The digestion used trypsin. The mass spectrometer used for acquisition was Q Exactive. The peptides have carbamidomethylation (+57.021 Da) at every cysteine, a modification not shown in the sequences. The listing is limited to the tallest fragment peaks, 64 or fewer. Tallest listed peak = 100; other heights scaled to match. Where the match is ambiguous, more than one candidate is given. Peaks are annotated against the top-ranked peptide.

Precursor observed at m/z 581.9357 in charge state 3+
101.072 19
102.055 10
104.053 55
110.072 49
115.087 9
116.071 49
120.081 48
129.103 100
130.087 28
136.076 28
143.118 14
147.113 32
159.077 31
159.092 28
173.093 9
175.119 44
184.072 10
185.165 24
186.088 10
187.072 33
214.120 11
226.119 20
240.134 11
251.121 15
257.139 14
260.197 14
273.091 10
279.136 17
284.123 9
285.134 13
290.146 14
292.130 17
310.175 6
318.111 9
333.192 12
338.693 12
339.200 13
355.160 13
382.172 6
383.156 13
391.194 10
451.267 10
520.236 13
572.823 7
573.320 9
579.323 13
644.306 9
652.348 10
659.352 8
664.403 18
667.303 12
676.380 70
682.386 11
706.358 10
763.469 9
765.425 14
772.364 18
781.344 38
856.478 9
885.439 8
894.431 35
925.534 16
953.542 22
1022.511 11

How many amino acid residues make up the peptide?
Residue count: 15.

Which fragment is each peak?
y1 +R 175.119
y2 +D 290.146
y4 +TE 520.236
y5 +F 667.303
y6 +N 781.344
y7 +I 894.431
b2 +DA 187.072
b3 +M 318.111
y6-H2O^2 382.172
a2 159.077
Imm-E 102.055
Imm-M 104.053
Imm-F 120.081

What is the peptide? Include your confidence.
DAMFAGEKINFTEDR (0.99)

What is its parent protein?
Glucose-6-phosphate isomerase (pgi-1, Q7S986), residues 91 to 105.

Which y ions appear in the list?
y1, y2, y4, y5, y6 and y7.

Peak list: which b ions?
b2 and b3.

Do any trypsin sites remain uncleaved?
The sequence shows 1: after K8.